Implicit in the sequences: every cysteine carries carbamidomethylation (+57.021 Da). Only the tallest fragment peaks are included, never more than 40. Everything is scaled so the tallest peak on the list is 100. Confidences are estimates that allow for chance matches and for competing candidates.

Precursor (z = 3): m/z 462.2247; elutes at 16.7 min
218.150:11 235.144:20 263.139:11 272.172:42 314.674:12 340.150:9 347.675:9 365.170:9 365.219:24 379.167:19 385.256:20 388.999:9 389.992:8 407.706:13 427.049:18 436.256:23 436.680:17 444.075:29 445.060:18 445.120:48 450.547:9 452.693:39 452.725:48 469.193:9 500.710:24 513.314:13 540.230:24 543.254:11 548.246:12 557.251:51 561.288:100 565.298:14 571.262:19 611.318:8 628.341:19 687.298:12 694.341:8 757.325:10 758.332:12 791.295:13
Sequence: GHGGYVGEDQIPR
Assignment confidence: fairly confident, 90%
Modified residues: none; Chemical formula: C59H89N19O20; Theoretical neutral mass: 1383.6531 Da; Mass error: -0.6 ppm; Cleavages seen: 5 of 12; Source protein: 1,4-dihydroxy-2-naphthoyl-CoA synthase (menB, Q99V48); Residues: 81-93
What each peak is:
218.150 11 none
235.144 20 none
263.139 11 none
272.172 42 y2
314.674 12 y5^2
340.150 9 none
347.675 9 none
365.170 9 none
365.219 24 none
379.167 19 b8^2
385.256 20 y3
388.999 9 none
389.992 8 none
407.706 13 y7^2
427.049 18 none
436.256 23 none
436.680 17 b9^2
444.075 29 none
445.060 18 none
445.120 48 none
450.547 9 none
452.693 39 none
452.725 48 none
469.193 9 none
500.710 24 b10^2
513.314 13 y4
540.230 24 none
543.254 11 none
548.246 12 b11-H2O^2
557.251 51 b11^2
561.288 100 none
565.298 14 none
571.262 19 b6
611.318 8 y5-NH3
628.341 19 y5
687.298 12 none
694.341 8 none
757.325 10 b8
758.332 12 none
791.295 13 none

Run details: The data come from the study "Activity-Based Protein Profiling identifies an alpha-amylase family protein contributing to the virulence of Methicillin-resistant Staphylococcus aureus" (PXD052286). The sample originates from Staphylococcus aureus. The sample: strain: USA300 JE2; material: cells; medium: tryptic soy agar with 100 mM MgCl2; time: 24 h growth; extract: streptavidin enrichment of probe-labelled proteins. Cleaved with trypsin. Fragmentation by CID; spectra measured on LTQ Orbitrap.